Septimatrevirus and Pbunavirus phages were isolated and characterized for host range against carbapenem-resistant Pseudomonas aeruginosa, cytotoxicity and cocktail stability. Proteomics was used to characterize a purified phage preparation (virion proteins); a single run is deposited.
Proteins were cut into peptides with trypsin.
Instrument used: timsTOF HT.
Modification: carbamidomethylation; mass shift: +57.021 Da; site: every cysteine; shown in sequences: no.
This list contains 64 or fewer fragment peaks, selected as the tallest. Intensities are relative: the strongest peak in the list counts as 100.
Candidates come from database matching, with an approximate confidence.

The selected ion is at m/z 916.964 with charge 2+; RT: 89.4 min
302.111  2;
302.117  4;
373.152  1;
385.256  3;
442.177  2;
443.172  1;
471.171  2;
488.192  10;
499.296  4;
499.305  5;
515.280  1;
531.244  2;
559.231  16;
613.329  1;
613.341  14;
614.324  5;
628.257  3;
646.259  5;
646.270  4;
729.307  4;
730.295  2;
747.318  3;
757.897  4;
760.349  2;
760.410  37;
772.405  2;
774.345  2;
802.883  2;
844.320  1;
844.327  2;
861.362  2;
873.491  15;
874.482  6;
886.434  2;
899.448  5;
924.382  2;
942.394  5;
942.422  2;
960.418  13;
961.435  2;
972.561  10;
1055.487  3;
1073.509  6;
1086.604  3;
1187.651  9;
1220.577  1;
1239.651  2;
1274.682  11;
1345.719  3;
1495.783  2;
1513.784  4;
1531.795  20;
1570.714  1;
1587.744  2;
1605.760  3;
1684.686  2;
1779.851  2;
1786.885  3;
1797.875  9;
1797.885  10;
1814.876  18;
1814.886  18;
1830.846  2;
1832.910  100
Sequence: WDWASTNVIFNNRPL
How sure: almost certain
Other candidates: none in contention
PTMs: none
Theoretical neutral mass: 1831.9006 Da
Bonds covered: 12 of 14
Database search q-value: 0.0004
Protein: Tail fiber protein (A0A6M4B7C7)
Order not shown by the fragments: W1-D2, P14-L15
Fragment ions: b2 (302.11), int. DWA (373.15), y3 (385.26), b3 (488.19), y4 (499.30), b4 (559.23), y5 (613.34), b5-H2O (628.26), b5 (646.26), b6-H2O (729.31), b6 (747.32), y13-NH3++ (757.90), y6 (760.41), b13++ (802.88), b7-NH3 (844.33), b7 (861.36), y7 (873.49), b8 (960.42), y8 (972.56), b9-H2O (1055.49), b9 (1073.51), y9 (1086.60), y10 (1187.65), b10 (1220.58), y11 (1274.68), y12 (1345.72), y13-H2O (1513.78), y13 (1531.80), b13-NH3 (1587.74), parent (1832.91)